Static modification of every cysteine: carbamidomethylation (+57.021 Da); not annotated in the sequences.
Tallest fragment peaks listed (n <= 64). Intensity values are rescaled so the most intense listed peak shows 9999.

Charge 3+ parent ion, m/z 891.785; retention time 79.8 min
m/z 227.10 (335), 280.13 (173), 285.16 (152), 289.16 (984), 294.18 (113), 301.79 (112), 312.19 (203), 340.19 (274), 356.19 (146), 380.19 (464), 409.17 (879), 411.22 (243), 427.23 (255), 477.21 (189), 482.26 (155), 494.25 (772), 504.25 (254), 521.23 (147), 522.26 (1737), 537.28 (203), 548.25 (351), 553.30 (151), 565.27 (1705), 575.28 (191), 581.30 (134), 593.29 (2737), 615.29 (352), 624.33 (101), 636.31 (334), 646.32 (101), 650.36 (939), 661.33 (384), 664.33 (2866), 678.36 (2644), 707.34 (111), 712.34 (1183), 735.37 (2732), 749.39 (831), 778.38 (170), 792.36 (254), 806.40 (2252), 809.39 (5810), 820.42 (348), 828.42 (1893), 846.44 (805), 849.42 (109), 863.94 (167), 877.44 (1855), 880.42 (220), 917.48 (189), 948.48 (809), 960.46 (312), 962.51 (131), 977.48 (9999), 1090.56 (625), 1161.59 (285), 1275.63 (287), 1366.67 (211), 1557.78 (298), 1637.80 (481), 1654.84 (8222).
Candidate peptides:
  [Gln->pyro-Glu]-QAPEIAAAAAAAPPGQNALPAPPPNDNR (confidence 99%)
Modifications: cyclisation to pyroglutamate on the N-terminus; Monoisotopic mass: 2672.3307 Da; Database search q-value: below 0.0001; Protein: Vacuolar protein sorting-associated protein 26 (SMACR_04275, A0A8S9A579); Organism: Sordaria macrospora
What each peak is:
227.10  int. PE
280.13  b3
285.16  int. AAAA
289.16  y2
340.19  int. PEI
380.19  int. PPGQ
409.17  b4
411.22  int. APEI
427.23  int. QNAL
482.26  int. PEIAA
504.25  b5-H2O
521.23  int. PPPND
522.26  b5
565.27  int. PPGQNA
575.28  b6-H2O
581.30  y11 2+
593.29  b6
615.29  y5
646.32  b7-H2O
664.33  b7
712.34  y6
735.37  b8
792.36  y7-NH3
806.40  b9
809.39  y7
877.44  b10
880.42  y8
948.48  b11
960.46  y9-NH3
977.48  y9
1090.56  y10
1161.59  y11
1275.63  y12
1557.78  y15
1637.80  y16-NH3
1654.84  y16

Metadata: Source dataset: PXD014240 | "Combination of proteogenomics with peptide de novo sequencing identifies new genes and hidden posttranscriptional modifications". Origin (species): Sordaria macrospora. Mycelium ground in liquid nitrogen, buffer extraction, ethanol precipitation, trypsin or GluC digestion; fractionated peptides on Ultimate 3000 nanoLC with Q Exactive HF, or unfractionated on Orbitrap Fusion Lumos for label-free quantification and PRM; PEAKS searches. Sample details: strain: R19027 (wild type); genotype: wild type; genome: PRJNA391581; material: mycelium; time: 7 days; medium: BMM liquid medium; method: trypsin digestion, pH 8. Protein digestion was performed with trypsin.